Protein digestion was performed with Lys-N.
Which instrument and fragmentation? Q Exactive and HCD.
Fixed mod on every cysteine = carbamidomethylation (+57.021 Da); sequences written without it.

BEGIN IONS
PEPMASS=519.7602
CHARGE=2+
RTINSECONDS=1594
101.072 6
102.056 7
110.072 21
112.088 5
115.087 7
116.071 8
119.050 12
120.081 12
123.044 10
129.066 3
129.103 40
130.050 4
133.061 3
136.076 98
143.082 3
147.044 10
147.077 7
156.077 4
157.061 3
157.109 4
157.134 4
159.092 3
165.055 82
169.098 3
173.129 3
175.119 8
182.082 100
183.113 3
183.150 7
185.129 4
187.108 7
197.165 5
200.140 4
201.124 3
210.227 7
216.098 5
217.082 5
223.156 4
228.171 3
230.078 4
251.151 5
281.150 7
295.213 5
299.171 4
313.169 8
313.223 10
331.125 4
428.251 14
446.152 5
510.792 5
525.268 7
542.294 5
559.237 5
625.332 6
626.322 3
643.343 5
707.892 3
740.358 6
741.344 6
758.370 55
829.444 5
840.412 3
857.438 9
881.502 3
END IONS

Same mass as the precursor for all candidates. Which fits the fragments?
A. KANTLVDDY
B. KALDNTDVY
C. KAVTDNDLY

(B)

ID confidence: 0.99
Fragment annotation:
y1 182.082
imm. Y 136.076
b7 758.370
b4 428.251
b3 313.223
b8 857.438
b6-H2O 2+ 313.169
y2 281.150
b5-NH3 525.268
b7-NH3 741.344
b7-H2O 740.358
b6-H2O 625.332
b3-H2O 295.213
b6 643.343
int DNTD 446.152
b5 542.294
int NT 216.098
a8 829.444
int TD 217.082
b2 200.140
int AL 185.129
int DNT 331.125
int DN 230.078
int AL-CO 157.134
b6-NH3 626.322
b2-NH3 183.113
b8-NH3 840.412